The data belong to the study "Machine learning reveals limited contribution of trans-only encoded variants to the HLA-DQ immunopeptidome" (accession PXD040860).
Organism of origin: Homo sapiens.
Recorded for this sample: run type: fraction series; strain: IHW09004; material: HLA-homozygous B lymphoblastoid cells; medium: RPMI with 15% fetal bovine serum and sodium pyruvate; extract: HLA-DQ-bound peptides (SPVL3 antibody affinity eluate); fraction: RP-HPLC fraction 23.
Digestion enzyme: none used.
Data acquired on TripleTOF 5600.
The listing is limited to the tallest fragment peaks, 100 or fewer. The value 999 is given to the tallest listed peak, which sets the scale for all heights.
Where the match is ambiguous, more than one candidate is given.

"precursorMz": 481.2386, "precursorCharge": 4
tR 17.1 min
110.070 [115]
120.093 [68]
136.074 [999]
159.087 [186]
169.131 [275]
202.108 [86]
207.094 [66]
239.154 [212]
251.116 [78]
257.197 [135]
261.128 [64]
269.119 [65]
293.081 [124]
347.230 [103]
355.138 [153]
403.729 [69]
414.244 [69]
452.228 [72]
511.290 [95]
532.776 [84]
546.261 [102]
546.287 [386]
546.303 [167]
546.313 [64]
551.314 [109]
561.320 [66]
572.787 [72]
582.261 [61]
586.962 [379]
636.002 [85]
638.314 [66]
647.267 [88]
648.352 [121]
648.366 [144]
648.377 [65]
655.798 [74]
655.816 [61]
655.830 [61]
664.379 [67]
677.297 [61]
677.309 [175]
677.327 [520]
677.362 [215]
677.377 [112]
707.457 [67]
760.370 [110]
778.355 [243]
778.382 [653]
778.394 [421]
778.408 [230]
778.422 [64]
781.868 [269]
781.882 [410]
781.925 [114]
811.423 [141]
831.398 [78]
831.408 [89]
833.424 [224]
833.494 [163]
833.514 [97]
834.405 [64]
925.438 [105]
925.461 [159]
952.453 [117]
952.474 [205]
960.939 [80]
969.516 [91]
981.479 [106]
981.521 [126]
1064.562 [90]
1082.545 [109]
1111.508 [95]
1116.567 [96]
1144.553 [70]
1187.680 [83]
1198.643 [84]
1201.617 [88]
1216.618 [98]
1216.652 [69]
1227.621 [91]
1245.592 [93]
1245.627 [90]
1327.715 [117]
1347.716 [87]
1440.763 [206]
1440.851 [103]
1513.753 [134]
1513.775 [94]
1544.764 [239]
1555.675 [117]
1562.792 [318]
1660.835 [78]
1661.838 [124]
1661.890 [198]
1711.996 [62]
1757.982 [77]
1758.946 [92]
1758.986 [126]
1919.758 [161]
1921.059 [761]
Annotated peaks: 110.070 = imm(H) | 136.074 = imm(Y) | 261.128 = b2 | 414.244 = internal-VSAR | 546.287 = y4 | 572.787 = b9 2+ | 586.962 = y14 3+ | 648.366 = internal-PVSARH | 677.327 = y5 | 760.370 = y6-H2O | 778.382 = y6 | 781.882 = y12 2+ | 811.423 = b7 | 831.408 = b13 2+ | 925.438 = y7 | 1111.508 = y8 | 1116.567 = a9 | 1144.553 = b9 | 1227.621 = b10-H2O | 1245.627 = b10 | 1544.764 = y12-H2O | 1562.792 = y12 | 1661.838 = b13
Likeliest peptide: YPVSARHWFTMERLE - 99%
PTMs: none
Monoisotopic mass: 1920.9305 Da
Mass error: -2.7 ppm
Measured neutral mass: 1920.925 Da